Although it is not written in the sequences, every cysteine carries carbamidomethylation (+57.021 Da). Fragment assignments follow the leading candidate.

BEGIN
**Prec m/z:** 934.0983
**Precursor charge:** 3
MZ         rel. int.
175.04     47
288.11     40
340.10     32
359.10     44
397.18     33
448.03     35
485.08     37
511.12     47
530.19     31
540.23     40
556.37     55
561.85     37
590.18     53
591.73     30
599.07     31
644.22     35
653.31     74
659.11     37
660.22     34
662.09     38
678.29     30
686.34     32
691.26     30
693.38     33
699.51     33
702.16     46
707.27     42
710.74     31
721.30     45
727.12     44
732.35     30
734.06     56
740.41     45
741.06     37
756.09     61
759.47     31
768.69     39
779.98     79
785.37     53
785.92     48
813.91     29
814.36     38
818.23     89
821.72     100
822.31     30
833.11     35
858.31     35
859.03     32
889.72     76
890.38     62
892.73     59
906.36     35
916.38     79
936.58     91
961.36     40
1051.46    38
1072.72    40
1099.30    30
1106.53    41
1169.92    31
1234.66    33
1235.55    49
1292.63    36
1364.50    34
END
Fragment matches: y1 175.04; y2 288.11; y5 644.22; y17^3+ 653.31; y12^2+ or y18^3+ 691.26; b13^2+ 710.74; y6 759.47; y8 961.36; y11 1234.66
Candidate: IGMDQNANTIIM(+15.99)TM(+15.99)SADSDDIKDLR
Assignment confidence: about even, 55%
Other possibilities: IGM(+15.99)DQNANTIIMTM(+15.99)SADSDDIKDLR - less likely, 30%; IGM(+15.99)DQNANTIIM(+15.99)TMSADSDDIKDLR - less likely, 5%
The fragments leave the site open.
Observed mass: 2799.273 Da

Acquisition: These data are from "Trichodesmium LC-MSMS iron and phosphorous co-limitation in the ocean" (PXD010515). Taxonomy: Trichodesmium erythraeum IMS101. Recorded for this sample: strain: IMS101. The digesting enzyme was trypsin. Note that the instrument was Orbitrap Fusion. Fragment tolerance: 0.5 m/z.